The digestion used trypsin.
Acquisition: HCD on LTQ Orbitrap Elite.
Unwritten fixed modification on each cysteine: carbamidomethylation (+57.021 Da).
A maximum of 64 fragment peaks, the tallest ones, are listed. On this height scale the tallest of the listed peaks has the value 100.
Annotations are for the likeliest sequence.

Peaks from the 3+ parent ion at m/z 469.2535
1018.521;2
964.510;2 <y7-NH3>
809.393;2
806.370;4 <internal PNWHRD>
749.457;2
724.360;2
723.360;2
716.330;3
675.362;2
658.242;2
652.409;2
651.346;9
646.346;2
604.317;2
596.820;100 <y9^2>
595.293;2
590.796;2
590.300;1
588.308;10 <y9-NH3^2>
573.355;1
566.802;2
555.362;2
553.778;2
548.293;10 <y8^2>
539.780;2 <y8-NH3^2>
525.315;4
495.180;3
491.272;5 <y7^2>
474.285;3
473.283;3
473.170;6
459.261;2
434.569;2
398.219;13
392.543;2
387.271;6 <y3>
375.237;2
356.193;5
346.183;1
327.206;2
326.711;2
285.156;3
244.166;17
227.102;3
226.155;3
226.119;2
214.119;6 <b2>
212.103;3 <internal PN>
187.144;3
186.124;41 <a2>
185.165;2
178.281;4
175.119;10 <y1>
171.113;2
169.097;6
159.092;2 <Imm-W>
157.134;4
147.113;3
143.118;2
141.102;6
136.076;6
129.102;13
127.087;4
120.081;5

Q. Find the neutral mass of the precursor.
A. 1404.739 Da. Working: subtract the proton mass 1.00728 from the m/z, then multiply by 3.

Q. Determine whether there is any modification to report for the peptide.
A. No modification to report.

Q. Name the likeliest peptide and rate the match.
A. {"NVPNWHRDLVR": "firm"}

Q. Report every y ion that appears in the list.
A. y1, y3, y7, y8 and y9.